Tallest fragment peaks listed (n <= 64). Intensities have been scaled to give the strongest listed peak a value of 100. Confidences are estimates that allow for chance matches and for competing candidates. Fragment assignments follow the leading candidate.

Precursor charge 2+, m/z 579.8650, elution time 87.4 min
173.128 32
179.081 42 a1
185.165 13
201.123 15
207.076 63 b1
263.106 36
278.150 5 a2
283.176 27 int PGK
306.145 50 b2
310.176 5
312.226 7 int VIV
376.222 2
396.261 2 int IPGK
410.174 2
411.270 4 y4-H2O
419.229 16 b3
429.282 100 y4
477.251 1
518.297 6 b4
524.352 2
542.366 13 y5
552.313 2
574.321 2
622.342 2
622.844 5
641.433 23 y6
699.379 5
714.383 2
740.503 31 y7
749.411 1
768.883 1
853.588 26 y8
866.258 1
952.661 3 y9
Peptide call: (carb)-YVIVVIPGKK - 85% / something unlisted - 15%
Modified residues: carbamylation on the N-terminus | Elemental formula: C56H95N13O13 | Theoretical neutral mass: 1157.7172 Da | Backbone bonds with an ion: 6 of 9 | Protein: Uncharacterized protein isoform X1 (LOC106581121, A0A1S3NSH8) | Location: 298-307 | Species: Salmo salar | Neutral mass: 1157.715 Da

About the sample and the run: The sample derives from Salmo salar. Atlantic salmon were fed a fishmeal control diet or diets with soybean meal and/or Candida utilis yeast to study distal intestine responses and plasma proteome changes. Plasma from four fish per diet (fishmeal, soybean meal, soybean meal plus 200 g/kg C. utilis, fishmeal plus 200 g/kg C. utilis) was sampled after 30 days of feeding and analysed by label-free proteomics. The sample: material: blood plasma. Proteins were subjected to digestion with trypsin. Instrument used: Q Exactive.